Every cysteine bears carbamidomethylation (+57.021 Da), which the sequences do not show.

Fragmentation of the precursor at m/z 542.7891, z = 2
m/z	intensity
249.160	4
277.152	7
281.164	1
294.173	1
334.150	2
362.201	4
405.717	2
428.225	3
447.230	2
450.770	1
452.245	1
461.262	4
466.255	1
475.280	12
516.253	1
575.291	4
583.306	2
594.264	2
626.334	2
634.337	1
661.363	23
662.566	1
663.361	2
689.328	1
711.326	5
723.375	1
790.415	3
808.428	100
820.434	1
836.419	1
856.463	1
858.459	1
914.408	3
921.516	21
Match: YLFWLQSK (confidence 99%)
Matched intensity: 84% | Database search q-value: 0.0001 | Protein's organism: Periconia digitata | Residues whose order the peaks leave open: Q6-K8
Ion assignments:
249.160	4	a2
277.152	7	b2
281.164	1	?
294.173	1	?
334.150	2	FW internal
362.201	4	y3
405.717	2	?
428.225	3	WLQ internal
447.230	2	?
450.770	1	?
452.245	1	?
461.262	4	y7(2+)
466.255	1	?
475.280	12	y4
516.253	1	?
575.291	4	FWLQ internal
583.306	2	?
594.264	2	?
626.334	2	?
634.337	1	?
661.363	23	y5
662.566	1	?
663.361	2	?
689.328	1	?
711.326	5	?
723.375	1	b5
790.415	3	y6-H2O
808.428	100	y6
820.434	1	?
836.419	1	?
856.463	1	?
858.459	1	?
914.408	3	?
921.516	21	y7

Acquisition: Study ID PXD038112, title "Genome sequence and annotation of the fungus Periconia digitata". Sample species: Periconia digitata. The sample: strain: Y3 (CNCM I-4278); material: mycelium. The protease used was trypsin. Tandem mass spectra were obtained on timsTOF Pro.